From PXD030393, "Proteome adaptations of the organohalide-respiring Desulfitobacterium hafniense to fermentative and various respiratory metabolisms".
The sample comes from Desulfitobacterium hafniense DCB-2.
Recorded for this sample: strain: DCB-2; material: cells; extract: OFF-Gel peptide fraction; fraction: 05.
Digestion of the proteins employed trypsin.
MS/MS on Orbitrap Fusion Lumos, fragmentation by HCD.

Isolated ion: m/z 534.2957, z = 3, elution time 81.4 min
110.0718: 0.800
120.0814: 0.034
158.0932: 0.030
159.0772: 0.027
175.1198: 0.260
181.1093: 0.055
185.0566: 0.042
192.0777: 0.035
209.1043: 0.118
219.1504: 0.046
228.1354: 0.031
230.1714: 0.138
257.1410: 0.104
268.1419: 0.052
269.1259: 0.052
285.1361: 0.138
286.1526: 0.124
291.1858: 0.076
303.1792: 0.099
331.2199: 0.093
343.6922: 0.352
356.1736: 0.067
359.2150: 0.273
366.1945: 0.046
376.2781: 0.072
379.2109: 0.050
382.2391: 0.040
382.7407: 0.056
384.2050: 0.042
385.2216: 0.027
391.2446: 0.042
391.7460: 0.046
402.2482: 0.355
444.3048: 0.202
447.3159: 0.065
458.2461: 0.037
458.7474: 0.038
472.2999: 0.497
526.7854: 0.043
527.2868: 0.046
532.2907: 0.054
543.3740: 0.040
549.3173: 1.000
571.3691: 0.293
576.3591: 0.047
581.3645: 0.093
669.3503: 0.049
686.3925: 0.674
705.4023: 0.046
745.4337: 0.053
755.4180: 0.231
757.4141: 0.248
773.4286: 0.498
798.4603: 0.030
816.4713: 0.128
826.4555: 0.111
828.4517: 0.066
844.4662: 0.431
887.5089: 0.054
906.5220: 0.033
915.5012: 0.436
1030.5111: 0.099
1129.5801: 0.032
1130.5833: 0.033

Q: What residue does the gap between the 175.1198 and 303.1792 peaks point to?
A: Peak-to-peak difference 128.0594; matches glutamine (Q), residue mass 128.0586.

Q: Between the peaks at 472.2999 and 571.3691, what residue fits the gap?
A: The separation is 99.0692, consistent with valine (V) at residue mass 99.0684.

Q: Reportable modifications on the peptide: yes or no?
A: Affirmative: a TMT 6/10/11-plex tag on the N-terminus.

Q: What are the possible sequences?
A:
  (+229.16)-ELVDSAAHFVQR: 99%

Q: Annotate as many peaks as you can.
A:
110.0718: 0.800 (immonium H)
120.0814: 0.034 (immonium F)
158.0932: 0.030 (y1-NH3)
159.0772: 0.027 (SA internal)
175.1198: 0.260 (y1)
181.1093: 0.055 (AH-CO internal)
185.0566: 0.042 (?)
192.0777: 0.035 (?)
209.1043: 0.118 (AH internal)
219.1504: 0.046 (?)
228.1354: 0.031 (VQ internal)
230.1714: 0.138 (tag ion)
257.1410: 0.104 (HF-CO internal)
268.1419: 0.052 (?)
269.1259: 0.052 (?)
285.1361: 0.138 (HF internal)
286.1526: 0.124 (y2-NH3)
291.1858: 0.076 (?)
303.1792: 0.099 (y2)
331.2199: 0.093 (a1)
343.6922: 0.352 (y5^2+)
356.1736: 0.067 (AHF internal)
359.2150: 0.273 (b1)
366.1945: 0.046 (?)
376.2781: 0.072 (?)
379.2109: 0.050 (y6^2+)
382.2391: 0.040 (?)
382.7407: 0.056 (?)
384.2050: 0.042 (HFV internal)
385.2216: 0.027 (y3-NH3)
391.2446: 0.042 (?)
391.7460: 0.046 (?)
402.2482: 0.355 (y3)
444.3048: 0.202 (a2)
447.3159: 0.065 (?)
458.2461: 0.037 (y8^2+)
458.7474: 0.038 (y8^2+ isotope)
472.2999: 0.497 (b2)
526.7854: 0.043 (b8^2+)
527.2868: 0.046 (b8^2+ isotope)
532.2907: 0.054 (y4-NH3)
543.3740: 0.040 (a3)
549.3173: 1.000 (y4)
571.3691: 0.293 (b3)
576.3591: 0.047 (?)
581.3645: 0.093 (?)
669.3503: 0.049 (y5-NH3)
686.3925: 0.674 (b4)
705.4023: 0.046 (?)
745.4337: 0.053 (a5)
755.4180: 0.231 (b5-H2O)
757.4141: 0.248 (y6)
773.4286: 0.498 (b5)
798.4603: 0.030 (?)
816.4713: 0.128 (a6)
826.4555: 0.111 (b6-H2O)
828.4517: 0.066 (y7)
844.4662: 0.431 (b6)
887.5089: 0.054 (a7)
906.5220: 0.033 (?)
915.5012: 0.436 (b7)
1030.5111: 0.099 (y9)
1129.5801: 0.032 (y10)
1130.5833: 0.033 (y10 isotope)

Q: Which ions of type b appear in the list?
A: b1, b2, b3, b4, b5, b6, b7 and b8.

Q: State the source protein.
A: Transcriptional regulator, CdaR (Dhaf_4574, B8FWS7), residues 25 to 36.

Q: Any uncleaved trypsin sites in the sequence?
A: Missed cleavages: none.